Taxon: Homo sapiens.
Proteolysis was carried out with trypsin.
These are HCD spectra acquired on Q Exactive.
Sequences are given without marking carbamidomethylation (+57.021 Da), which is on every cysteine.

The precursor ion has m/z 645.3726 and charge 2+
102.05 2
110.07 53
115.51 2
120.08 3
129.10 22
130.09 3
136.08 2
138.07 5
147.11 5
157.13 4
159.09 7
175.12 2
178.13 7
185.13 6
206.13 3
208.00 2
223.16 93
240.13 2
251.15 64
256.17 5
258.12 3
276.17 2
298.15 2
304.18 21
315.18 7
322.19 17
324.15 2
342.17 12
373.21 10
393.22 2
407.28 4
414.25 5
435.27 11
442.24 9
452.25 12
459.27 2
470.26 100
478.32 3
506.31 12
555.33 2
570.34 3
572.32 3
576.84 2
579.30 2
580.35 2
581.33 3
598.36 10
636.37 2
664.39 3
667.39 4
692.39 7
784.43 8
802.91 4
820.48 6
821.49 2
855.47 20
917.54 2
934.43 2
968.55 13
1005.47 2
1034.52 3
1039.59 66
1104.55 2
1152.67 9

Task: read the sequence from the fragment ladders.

Precursor m/z 645.3726 at 2+ works out to 1288.731 Da neutral mass.

The y series is read from the C-terminus and starts from water plus a proton (19.018):
y1 147.11: +128.09 = K
y3 373.21: +226.10 = possibly E + P (order not shown)
y4 470.26: +97.05 = P
y5 598.36: +128.10 = K
y6 784.43: +186.07 = W
y7 855.47: +71.04 = A
y8 968.55: +113.08 = L/I
y9 1039.59: +71.04 = A
y10 1152.67: +113.08 = L/I
Step from the last y ion to MH+: 137.07 = H

Stepping through the b ions from the N-terminus, beginning from a proton (1.007):
b2 251.15: +250.14 = possibly H + L/I (order not shown)
b3 322.19: +71.04 = A
b4 435.27: +113.08 = L/I
b5 506.31: +71.04 = A
b6 692.39: +186.08 = W
b7 820.48: +128.09 = K
b8 917.54: +97.06 = P
From the last b ion to the whole peptide (MH+, less water): 354.19 = unidentified residues

Putting the steps together: HLALAWKP[226.10]K. This is not a full sequence. Read L as L or I.

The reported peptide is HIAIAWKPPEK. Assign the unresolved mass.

226.10: PE, 226.095 by calculation
The whole peptide comes to 1288.729 Da, against 1288.731 measured.

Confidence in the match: 99%
Fragment annotation: y4 = 470.26, a2 = 223.16, y9 = 1039.59, b2 = 251.15, imm. H = 110.07, y1-H2O = 129.10, b3-H2O = 304.18, y7 = 855.47, b3 = 322.19, y8 = 968.55, y4-H2O = 452.25, b5 = 506.31, b4 = 435.27, y5 = 598.36, y3 = 373.21, y10 = 1152.67, int(AIAW) = 442.24, y6 = 784.43, int(WK) = 315.18, imm. W = 159.09, b6 = 692.39, int(IA) = 185.13, b7 = 820.48, y1 = 147.11, int(AIA) = 256.17, int(IA-CO) = 157.13, a4 = 407.28, a6 = 664.39, int(AW) = 258.12, y1-NH3 = 130.09, b10 2+ = 572.32, a5 = 478.32, y5-NH3 = 581.33, int(PPE) = 324.15, y10 2+ = 576.84, b8 2+ = 459.27, imm. E = 102.05, parent-H2O 2+ = 636.37, y5-H2O = 580.35, b8 = 917.54